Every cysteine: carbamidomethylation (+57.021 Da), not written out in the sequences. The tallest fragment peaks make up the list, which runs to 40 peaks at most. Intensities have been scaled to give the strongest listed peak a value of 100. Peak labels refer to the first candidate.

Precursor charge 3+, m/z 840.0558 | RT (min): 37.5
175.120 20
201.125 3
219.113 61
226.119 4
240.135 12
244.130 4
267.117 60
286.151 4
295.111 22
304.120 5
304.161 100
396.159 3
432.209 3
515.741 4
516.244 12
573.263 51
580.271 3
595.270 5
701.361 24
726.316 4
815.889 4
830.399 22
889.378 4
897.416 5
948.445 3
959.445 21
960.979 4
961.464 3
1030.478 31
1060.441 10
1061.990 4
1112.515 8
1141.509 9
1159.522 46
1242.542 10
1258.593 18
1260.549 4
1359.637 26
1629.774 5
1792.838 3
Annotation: 175.120 -> y1 +R; 304.161 -> y2 +E; 516.244 -> y4 +PD; 573.263 -> y5 +G; 701.361 -> y6 +K; 830.399 -> y7 +E; 959.445 -> y8 +E; 1030.478 -> y9 +A; 515.741 -> y9²⁺; 580.271 -> y10²⁺ +E; 1258.593 -> y11 +V; 1629.774 -> y15; 1792.838 -> y16 +Y; 960.979 -> y17²⁺ +K; 1061.990 -> y19²⁺ +SD; 1112.515 -> y20²⁺ +T; 295.111 -> b2 +YM; 396.159 -> b3 +T; 726.316 -> b6 +SDK; 889.378 -> b7 +Y; 1060.441 -> b9 +GN; 1159.522 -> b10 +V; 1260.549 -> b11 +T; 1359.637 -> b12 +V; 286.151 -> y2-H2O; 1141.509 -> b10-H2O; 1242.542 -> b11-H2O; 267.117 -> a2; 201.125 -> internal VT; 244.130 -> internal DK; 432.209 -> internal TSDK
Interpretation: YMTSDKYGNVTVEAEEKGPDER, 0.99
Mods: none; Elemental formula: C106H164N28O41S; Calculated mass: 2517.1329 Da; Mass error: +5.0 ppm; Bond coverage: 17 of 21; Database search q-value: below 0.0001; Taxon: Dreissena polymorpha; Residues the ladder does not order: Y1-M2, S4-D5, G8-N9, P19-D20

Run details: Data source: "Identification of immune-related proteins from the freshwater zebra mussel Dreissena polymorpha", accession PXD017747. The sample comes from Dreissena polymorpha. The enzyme used for digestion was trypsin. Instrument for these spectra: Q Exactive HF.